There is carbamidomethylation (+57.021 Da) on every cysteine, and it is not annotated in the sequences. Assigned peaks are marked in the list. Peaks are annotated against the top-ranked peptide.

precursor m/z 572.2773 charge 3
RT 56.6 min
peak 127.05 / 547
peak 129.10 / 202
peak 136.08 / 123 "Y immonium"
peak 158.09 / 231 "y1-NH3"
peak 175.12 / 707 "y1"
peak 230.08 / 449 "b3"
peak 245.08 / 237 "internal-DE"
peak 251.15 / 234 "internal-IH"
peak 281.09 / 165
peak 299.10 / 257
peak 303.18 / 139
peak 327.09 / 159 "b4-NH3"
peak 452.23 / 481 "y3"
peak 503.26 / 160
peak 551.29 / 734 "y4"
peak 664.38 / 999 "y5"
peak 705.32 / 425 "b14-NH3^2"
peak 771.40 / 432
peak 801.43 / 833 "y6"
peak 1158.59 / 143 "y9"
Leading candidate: GGDNGGVDEIHLVYNR
Estimated confidence: 0.90
PTMs: none | Monoisotopic mass: 1713.8071 Da | Mass error: +1.8 ppm | Bond coverage: 7 of 15 | Measured neutral mass: 1713.810 Da

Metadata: The sample was sourced from Microbacterium sp. LEw-1055. Proteins separated by SDS-PAGE, bands sliced and digested with trypsin; peptides analysed by nanoLC-MS/MS on a Q Exactive HF with a 180-min gradient. Sample details: strain: Viu22. Protein digestion was performed with trypsin. Instrument | Q Exactive HF.